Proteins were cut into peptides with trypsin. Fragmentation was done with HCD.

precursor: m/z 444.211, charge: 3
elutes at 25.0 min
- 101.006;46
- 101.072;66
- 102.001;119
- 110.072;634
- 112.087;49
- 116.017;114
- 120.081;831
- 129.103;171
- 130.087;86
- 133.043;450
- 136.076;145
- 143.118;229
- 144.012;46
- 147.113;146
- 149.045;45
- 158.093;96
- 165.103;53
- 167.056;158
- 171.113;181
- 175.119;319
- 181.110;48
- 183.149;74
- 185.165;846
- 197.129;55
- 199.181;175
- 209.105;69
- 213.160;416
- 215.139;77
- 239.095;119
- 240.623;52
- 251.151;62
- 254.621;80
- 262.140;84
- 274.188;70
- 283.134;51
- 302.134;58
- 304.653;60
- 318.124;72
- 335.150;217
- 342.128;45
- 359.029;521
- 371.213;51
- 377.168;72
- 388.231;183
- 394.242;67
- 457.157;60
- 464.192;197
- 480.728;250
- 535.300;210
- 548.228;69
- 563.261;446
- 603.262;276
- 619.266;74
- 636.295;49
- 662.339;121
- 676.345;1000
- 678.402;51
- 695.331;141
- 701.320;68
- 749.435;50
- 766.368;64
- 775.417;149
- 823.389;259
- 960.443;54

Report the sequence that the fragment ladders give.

The 3+ precursor ion, m/z 444.211, has neutral mass 1329.611 Da.

In the y series, reading runs from the C-terminus and begins at water plus a proton (19.018):
y1 175.119: +156.101 = R
y2 274.188: +99.069 = V
y3 388.231: +114.043 = N
y4 535.300: +147.069 = F
y5 695.331: +160.031 = C(+57.02)
y6 766.368: +71.037 = A
y7 823.389: +57.021 = G
y8 960.443: +137.054 = H
Gap between the last y ion and the whole peptide (MH+): 370.18 = residues left unassigned

That gives <370.18>HGAC[Carbamidomethyl]FNVR; these steps do not settle the rest.

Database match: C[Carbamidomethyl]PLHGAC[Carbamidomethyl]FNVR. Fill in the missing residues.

Gap 370.18 -> C[Carbamidomethyl]PL (370.167)
The whole peptide comes to 1329.607 Da, against 1329.611 measured.

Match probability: 99%
Annotation: 175.119 [y1], 274.188 [y2], 388.231 [y3], 535.300 [y4], 695.331 [y5], 766.368 [y6], 823.389 [y7], 960.443 [y8], 480.728 [y8++], 254.621 [b4++], 283.134 [b5++], 636.295 [b6], 158.093 [y1-NH3], 133.043 [a1], 110.072 [Imm-H], 112.087 [Imm-R-NH3], 120.081 [Imm-F]